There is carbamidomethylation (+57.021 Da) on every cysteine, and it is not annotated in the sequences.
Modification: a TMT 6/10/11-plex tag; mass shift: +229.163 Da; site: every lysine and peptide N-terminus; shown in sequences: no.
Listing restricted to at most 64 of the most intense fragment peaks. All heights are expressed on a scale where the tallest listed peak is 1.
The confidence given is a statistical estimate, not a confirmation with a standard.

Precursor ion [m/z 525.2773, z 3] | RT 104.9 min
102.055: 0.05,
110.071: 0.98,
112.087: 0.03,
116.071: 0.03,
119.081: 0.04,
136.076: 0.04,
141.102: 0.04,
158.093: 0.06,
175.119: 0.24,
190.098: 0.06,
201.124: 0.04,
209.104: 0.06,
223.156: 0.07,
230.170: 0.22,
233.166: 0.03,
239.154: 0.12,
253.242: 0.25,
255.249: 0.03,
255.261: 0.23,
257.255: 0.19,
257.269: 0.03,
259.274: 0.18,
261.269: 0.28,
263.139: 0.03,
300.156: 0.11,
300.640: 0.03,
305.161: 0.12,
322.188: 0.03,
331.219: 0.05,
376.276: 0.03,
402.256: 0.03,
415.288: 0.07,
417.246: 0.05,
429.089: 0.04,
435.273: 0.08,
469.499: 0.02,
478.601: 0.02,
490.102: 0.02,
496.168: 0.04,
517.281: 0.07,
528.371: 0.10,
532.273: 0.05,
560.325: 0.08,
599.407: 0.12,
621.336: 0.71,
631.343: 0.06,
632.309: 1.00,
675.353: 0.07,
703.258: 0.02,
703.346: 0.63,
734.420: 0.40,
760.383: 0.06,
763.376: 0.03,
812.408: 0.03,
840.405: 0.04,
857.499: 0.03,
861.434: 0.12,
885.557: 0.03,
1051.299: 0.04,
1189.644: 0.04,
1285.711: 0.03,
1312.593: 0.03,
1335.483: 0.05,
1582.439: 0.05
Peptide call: TADDAHIGEIFR
Confidence in the match: very high
Mods: only the fixed ones; Error: +0.1 ppm; Share of listed intensity explained: 63%; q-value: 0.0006; Taxon: Mytilus galloprovincialis; Observed mass: 1572.810 Da
Fragment assignments: y1 +R at 175.119 | y2 +F at 322.188 | y3 +I at 435.273 | y5 +GE at 621.336 | y6 +I at 734.420 | b1 +T at 331.219 | b2 +A at 402.256 | b3 +D at 517.281 | b4 +D at 632.309 | b5 +A at 703.346 | b6 +H at 840.405 | y1-NH3 at 158.093 | y2-NH3 at 305.161 | a5 at 675.353 | a6 at 812.408 | AH internal at 209.104 | IGE internal at 300.156 | Imm-E at 102.055 | Imm-H at 110.071 | Imm-R-NH3 at 112.087 | cleaved tag at 230.170

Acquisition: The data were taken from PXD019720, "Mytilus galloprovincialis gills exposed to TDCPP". The origin of the sample is Mytilus galloprovincialis. The protein sample was treated with trypsin for digestion. Mass spectrometer: LTQ Orbitrap Elite.